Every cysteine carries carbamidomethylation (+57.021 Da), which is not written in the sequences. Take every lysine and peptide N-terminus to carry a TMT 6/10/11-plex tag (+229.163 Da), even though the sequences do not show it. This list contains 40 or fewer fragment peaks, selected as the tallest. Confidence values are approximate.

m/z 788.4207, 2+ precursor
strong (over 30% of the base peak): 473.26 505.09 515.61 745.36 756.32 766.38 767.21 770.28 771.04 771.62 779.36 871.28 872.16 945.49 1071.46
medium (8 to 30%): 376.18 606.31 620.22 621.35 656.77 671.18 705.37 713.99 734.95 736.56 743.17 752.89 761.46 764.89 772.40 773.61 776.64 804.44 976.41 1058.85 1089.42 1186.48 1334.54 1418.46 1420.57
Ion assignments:
505.09: b2
606.31: b3
671.18: y7
705.37: b4
779.36: precursor-H2O++
804.44: b5
871.28: y9
976.41: b7
1071.46: y11
1089.42: b8
1186.48: y12
Best hit: CDTVVTAISAGPR
Certainty: confident
Modified residues: only the fixed ones | Formula: C63[13C]4H115N18[15N]O22S | Monoisotopic mass: 1574.8289 Da | Bonds covered: 8 of 12 | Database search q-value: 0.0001 | Protein: Probable arginine--tRNA ligase, mitochondrial (Rars2, Q3U186) | Location: 74-86 | Neutral mass: 1574.827 Da

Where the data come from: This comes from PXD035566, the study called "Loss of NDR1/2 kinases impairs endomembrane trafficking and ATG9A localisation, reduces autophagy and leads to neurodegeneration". The sample is from Mus musculus. Sample details: strain: C57BL/6J background; material: hippocampus; time: postnatal day 20; extract: total proteome (phospho-enrichment flow-through), high-pH reversed-phase fraction; tmt mix: 5 control and 5 Ndr1/2 double knockout hippocampi; fraction: high-pH fraction 4. The proteins underwent trypsin digestion. Recorded with CID fragmentation (instrument: Orbitrap Eclipse). Fragment masses are of low resolution, good to about 0.5 m/z.